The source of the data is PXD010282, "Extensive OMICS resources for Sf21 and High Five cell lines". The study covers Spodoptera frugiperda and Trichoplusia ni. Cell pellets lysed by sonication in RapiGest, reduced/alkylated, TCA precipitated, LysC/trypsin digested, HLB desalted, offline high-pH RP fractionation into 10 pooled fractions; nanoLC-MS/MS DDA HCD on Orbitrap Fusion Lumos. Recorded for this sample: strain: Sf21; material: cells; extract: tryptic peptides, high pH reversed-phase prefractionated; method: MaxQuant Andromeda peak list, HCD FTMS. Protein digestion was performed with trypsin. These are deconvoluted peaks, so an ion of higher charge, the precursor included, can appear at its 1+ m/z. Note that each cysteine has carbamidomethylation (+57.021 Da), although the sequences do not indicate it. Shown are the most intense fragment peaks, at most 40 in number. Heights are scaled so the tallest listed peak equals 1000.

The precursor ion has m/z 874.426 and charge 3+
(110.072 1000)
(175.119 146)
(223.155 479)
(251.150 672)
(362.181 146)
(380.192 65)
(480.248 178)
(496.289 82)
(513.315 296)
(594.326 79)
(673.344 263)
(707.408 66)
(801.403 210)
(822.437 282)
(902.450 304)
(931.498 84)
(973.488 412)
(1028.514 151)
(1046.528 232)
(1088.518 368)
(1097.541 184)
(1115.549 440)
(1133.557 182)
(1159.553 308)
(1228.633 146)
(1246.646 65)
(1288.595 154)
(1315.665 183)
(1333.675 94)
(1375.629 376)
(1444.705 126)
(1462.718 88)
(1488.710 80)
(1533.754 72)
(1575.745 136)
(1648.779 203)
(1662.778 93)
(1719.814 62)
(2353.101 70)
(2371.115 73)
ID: ELSADEKQTIM[Oxidation]LSAEFQRFM[Oxidation]SK
Probability correct: 60%
Assignments:
(110.072 1000) "?"
(175.119 146) "?"
(223.155 479) "?"
(251.150 672) "?"
(362.181 146) "?"
(380.192 65) "?"
(480.248 178) "y7++"
(496.289 82) "?"
(513.315 296) "?"
(594.326 79) "?"
(673.344 263) "?"
(707.408 66) "?"
(801.403 210) "y13-H2O++"
(822.437 282) "?"
(902.450 304) "?"
(931.498 84) "?"
(973.488 412) "?"
(1028.514 151) "?"
(1046.528 232) "?"
(1088.518 368) "y8+"
(1097.541 184) "b10-H2O+"
(1115.549 440) "b10+"
(1133.557 182) "?"
(1159.553 308) "y9+"
(1228.633 146) "?"
(1246.646 65) "?"
(1288.595 154) "?"
(1315.665 183) "?"
(1333.675 94) "?"
(1375.629 376) "?"
(1444.705 126) "b13-H2O+"
(1462.718 88) "b13+"
(1488.710 80) "y12-H2O+"
(1533.754 72) "b14+"
(1575.745 136) "?"
(1648.779 203) "?"
(1662.778 93) "b15+"
(1719.814 62) "?"
(2353.101 70) "?"
(2371.115 73) "b20-NH3+"